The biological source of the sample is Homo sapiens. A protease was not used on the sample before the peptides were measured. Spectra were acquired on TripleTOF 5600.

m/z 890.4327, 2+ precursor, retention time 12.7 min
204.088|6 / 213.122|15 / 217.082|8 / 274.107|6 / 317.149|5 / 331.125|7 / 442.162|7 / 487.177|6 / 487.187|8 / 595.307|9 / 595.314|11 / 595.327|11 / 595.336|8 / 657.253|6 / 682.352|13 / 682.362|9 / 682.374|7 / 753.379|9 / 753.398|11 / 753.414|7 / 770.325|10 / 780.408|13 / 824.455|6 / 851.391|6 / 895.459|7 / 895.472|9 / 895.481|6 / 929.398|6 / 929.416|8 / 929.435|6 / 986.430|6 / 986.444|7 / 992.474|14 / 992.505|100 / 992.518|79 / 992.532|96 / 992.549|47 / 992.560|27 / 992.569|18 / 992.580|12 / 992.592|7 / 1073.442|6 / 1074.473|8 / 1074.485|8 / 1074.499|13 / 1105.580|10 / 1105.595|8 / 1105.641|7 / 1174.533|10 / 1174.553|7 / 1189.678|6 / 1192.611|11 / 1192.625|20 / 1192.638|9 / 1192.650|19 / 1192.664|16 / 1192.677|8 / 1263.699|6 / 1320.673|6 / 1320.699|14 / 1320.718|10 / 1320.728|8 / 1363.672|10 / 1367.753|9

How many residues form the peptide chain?
The peptide has 18 residues.

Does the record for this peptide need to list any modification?
No modification to report.

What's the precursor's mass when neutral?
1778.851 Da, i.e. (m/z − 1.00728) × 2.

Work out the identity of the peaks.
213.122 -> y(2); 595.314 -> y(5); 682.352 -> y(6); 753.398 -> y(7); 895.459 -> y(9); 992.518 -> y(10); 1105.595 -> y(11); 1192.638 -> y(12); 1320.699 -> y(14); 331.125 -> b(3); 442.162 -> b(4)-H2O; 657.253 -> b(7)-H2O; 770.325 -> b(8)-H2O

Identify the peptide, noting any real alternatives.
DQSEGASLPAAASPERPP
P(correct): 99%
Other candidates: none found

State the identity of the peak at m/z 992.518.
The ion at m/z 992.518 is y(10), corresponding to the last 10 residues (PAAASPERPP), charge 1+.

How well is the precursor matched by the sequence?
Error in ppm: +4.1 (calculated m/z 890.4290).